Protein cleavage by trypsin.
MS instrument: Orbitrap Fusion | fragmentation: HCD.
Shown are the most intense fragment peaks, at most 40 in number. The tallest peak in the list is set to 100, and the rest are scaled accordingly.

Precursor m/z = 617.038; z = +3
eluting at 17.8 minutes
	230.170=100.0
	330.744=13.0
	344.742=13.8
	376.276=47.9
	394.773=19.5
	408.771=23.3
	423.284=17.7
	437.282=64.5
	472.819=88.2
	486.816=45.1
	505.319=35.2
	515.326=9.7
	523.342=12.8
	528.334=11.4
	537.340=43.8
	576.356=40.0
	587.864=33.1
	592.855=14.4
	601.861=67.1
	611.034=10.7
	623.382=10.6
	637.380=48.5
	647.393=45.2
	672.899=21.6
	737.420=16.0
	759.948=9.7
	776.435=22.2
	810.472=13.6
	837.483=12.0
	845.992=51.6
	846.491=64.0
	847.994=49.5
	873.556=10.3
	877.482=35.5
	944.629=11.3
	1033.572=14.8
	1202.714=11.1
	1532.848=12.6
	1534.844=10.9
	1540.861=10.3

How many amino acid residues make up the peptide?
11 residues in total.

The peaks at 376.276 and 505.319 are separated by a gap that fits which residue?
Gap of 129.043 observed, consistent with residue mass 129.043 for glutamate (E).

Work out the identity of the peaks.
376.276 -> y1, 505.319 -> y2, 576.356 -> y3, 647.393 -> y4, 776.435 -> y5, 877.482 -> y6, 1033.572 -> y8, 759.948 -> y10^2+, 344.742 -> b2^2+, 408.771 -> b3^2+, 873.556 -> b4, 437.282 -> b4^2+, 486.816 -> b5^2+, 537.340 -> b6^2+, 1202.714 -> b7, 601.861 -> b7^2+, 637.380 -> b8^2+, 672.899 -> b9^2+, 737.420 -> b10^2+, 528.334 -> b6-H2O^2+, 592.855 -> b7-H2O^2+, 611.034 -> parent-H2O^3+, 230.170 -> tag ion

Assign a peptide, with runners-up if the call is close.
[TMT6plex]-TK[TMT6plex]QGVTEAAEK[TMT6plex] (confidence 99%)

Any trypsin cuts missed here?
Missed cleavage count: 1; located after K2.

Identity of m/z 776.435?
m/z 776.435 corresponds to y5, i.e. the last 5 residues (EAAEK), charge 1+.

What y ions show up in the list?
y1, y2, y3, y4, y5, y6, y8 and y10.